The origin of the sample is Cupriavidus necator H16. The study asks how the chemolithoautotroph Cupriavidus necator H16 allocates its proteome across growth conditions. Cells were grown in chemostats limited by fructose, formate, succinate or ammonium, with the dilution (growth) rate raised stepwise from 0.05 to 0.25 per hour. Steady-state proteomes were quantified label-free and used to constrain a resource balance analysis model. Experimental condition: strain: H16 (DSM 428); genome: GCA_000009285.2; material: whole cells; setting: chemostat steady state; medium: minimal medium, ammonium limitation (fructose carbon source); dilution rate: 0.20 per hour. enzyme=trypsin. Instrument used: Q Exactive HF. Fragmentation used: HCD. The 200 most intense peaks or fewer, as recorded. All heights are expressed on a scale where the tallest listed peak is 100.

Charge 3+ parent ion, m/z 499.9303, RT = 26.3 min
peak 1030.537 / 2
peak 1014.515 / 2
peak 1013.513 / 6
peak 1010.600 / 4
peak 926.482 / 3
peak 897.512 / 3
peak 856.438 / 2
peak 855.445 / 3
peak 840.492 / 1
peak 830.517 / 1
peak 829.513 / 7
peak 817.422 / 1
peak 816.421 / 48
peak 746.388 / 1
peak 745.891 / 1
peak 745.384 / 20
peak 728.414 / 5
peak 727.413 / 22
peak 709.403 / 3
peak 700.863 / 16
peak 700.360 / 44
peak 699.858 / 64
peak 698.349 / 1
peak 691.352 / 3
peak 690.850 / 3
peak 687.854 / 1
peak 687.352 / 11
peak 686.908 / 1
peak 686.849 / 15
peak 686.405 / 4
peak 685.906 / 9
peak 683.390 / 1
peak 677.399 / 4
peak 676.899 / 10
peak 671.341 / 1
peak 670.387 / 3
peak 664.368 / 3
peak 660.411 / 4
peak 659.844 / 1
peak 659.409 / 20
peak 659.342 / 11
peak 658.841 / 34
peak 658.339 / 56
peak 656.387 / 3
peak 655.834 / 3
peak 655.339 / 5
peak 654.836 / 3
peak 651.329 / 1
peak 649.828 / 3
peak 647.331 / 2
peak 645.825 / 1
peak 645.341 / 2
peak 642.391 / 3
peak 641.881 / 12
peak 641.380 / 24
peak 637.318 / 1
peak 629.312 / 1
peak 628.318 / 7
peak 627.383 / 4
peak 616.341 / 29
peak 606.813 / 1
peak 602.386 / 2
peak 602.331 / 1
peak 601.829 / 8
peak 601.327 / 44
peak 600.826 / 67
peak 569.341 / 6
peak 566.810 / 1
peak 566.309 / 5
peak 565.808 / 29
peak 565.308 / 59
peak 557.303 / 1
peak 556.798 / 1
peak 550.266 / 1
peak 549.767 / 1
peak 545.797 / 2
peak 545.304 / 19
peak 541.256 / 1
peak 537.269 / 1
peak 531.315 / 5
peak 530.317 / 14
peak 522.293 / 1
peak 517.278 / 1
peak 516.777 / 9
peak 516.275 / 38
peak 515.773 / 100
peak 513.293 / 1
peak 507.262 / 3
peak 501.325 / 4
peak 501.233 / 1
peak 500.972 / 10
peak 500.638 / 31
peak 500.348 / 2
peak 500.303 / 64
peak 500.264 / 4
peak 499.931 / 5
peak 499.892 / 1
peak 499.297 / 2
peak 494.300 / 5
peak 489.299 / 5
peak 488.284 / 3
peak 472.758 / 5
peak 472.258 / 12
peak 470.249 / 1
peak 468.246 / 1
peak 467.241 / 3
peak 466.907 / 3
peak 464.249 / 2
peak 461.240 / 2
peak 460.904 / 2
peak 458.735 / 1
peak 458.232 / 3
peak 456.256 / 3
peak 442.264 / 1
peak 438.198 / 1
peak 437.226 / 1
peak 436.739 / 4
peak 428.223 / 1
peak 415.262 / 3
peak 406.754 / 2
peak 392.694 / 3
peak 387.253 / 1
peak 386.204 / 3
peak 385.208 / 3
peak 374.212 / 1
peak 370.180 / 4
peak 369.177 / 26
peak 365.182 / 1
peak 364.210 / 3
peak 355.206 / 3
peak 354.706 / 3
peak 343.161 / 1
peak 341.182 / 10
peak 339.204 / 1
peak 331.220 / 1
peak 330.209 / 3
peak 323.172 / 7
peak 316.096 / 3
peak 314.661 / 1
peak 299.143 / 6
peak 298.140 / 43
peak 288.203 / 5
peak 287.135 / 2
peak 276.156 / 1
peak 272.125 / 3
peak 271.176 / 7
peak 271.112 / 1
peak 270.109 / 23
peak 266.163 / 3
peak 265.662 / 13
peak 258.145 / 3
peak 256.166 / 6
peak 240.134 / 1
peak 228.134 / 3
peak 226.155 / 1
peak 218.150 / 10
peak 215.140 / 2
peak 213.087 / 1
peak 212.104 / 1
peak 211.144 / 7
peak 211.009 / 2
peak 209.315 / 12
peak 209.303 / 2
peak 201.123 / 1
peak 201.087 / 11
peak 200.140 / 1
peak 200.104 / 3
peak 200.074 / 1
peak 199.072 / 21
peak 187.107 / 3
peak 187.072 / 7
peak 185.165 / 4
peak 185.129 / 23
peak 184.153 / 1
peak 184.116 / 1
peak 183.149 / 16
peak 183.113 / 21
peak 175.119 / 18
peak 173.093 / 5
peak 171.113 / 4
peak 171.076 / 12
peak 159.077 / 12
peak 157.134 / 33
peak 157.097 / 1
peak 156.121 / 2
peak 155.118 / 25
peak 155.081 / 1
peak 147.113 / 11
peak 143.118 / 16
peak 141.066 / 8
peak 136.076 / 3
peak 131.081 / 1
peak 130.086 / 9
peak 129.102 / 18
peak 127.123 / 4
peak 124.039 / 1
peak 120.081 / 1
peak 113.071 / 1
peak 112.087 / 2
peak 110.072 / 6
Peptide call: (+26.02)-VGDAVSAQVDAQRR
ID confidence: 0.80
Could also be: none of these, 0.20
Ions assigned: 112.087 [immonium R-NH3]; 131.081 [int SA-CO]; 141.066 [int SA-H2O]; 143.118 [int AV-CO]; 155.118 [a2]; 156.121 [a2 isotope]; 159.077 [int SA]; 171.113 [int AV]; 175.119 [y1]; 183.113 [b2]; 184.116 [b2 isotope]; 187.072 [int DA]; 187.107 [int VS]; 200.104 [int AQ]; 200.140 [int QV-CO]; 228.134 [int QV]; 240.134 [int AVS-H2O]; 258.145 [int AVS]; 265.662 [y4++]; 266.163 [y4++ isotope]; 287.135 [int SAQ]; 298.140 [b3]; 299.143 [b3 isotope]; 314.661 [y5-NH3++]; 323.172 [y5++]; 331.220 [y2]; 341.182 [a4]; 343.161 [int QVD]; 369.177 [b4]; 370.180 [b4 isotope]; 386.204 [int VSAQ]; 428.223 [y7-NH3++]; 436.739 [y7++]; 472.258 [y8++]; 472.758 [y8++ isotope]; 499.931 [precursor+++]; 500.264 [precursor+++ isotope]; 507.262 [y9-NH3++]; 513.293 [y4-NH3]; 515.773 [y9++]; 516.275 [y9++ isotope]; 516.777 [y9++ 2nd isotope]; 517.278 [y9++ 3rd isotope]; 530.317 [y4]; 531.315 [y4 isotope]; 537.269 [b6-H2O]; 556.798 [y10-NH3++]; 557.303 [y10-NH3++ isotope]; 565.308 [y10++]; 565.808 [y10++ isotope]; 566.309 [y10++ 2nd isotope]; 566.810 [y10++ 3rd isotope]; 600.826 [y11++]; 601.327 [y11++ isotope]; 601.829 [y11++ 2nd isotope]; 602.331 [y11++ 3rd isotope]; 628.318 [y5-NH3]; 645.341 [y5]; 649.828 [y12-NH3++]; 658.339 [y12++]; 658.841 [y12++ isotope]; 659.342 [y12++ 2nd isotope]; 659.844 [y12++ 3rd isotope]; 686.849 [y13++]; 687.352 [y13++ isotope]; 687.854 [y13++ 2nd isotope]; 855.445 [y7-NH3]; 926.482 [y8-NH3]; 1013.513 [y9-NH3]; 1014.515 [y9-NH3 isotope]; 1030.537 [y9]